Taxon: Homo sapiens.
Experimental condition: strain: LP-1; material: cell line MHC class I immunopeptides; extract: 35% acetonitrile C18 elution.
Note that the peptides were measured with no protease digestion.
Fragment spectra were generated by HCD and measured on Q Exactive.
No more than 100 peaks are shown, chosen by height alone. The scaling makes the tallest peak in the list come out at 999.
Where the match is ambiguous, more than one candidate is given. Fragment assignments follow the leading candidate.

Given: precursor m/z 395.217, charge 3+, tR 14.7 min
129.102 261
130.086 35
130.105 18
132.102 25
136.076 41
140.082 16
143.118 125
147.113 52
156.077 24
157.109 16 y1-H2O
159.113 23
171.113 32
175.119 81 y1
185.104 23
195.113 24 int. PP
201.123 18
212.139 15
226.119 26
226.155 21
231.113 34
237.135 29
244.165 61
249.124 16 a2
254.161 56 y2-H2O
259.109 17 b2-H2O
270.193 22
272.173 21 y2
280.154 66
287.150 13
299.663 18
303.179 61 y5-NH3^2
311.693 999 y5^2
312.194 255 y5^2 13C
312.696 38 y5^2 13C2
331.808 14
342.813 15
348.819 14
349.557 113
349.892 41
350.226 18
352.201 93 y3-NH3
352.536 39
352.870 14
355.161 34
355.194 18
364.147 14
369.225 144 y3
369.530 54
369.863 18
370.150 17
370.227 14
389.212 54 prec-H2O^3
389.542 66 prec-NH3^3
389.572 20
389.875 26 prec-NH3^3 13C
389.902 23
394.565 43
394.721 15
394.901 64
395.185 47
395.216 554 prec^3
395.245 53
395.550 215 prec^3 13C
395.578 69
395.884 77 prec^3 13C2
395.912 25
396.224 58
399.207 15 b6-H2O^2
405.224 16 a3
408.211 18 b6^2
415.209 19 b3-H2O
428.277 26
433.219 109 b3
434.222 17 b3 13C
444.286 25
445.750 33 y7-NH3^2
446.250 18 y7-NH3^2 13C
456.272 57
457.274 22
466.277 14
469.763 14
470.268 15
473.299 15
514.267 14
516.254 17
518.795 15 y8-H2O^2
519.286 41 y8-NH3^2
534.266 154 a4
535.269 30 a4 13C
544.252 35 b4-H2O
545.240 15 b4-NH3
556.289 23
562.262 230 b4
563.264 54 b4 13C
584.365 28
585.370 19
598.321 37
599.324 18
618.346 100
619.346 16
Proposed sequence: EFREPRPPR, probability 0.99
Modifications: none; Theoretical neutral mass: 1182.6258 Da; Cleavages seen: 5 of 8; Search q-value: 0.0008; Order taken from the database: E1-R3, P5-R6